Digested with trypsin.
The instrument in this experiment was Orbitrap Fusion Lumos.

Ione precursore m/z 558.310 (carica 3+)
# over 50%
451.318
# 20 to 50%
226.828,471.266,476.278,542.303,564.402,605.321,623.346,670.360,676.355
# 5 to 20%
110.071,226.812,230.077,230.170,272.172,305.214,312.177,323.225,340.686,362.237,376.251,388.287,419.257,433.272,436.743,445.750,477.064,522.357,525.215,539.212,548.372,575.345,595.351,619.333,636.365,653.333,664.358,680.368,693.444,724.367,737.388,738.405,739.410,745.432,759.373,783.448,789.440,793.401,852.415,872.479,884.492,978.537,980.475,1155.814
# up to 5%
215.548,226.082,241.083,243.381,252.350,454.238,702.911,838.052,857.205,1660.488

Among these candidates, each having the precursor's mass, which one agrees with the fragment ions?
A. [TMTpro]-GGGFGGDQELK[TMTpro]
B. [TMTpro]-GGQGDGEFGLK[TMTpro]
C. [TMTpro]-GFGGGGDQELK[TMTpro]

A, i.e. [TMTpro]-GGGFGGDQELK[TMTpro].

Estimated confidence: confident
Annotated peaks: 451.318 (y1 +K[TMTpro]); 564.402 (y2 +L); 693.444 (y3 +E); 362.237 (b1 +[TMTpro]-G); 419.257 (b2 +G); 476.278 (b3 +G); 623.346 (b4 +F); 680.368 (b5 +G); 737.388 (b6 +G); 852.415 (b7 +D); 980.475 (b8 +Q); 595.351 (a4); 230.077 (internal GGD); 305.214 (whole tag)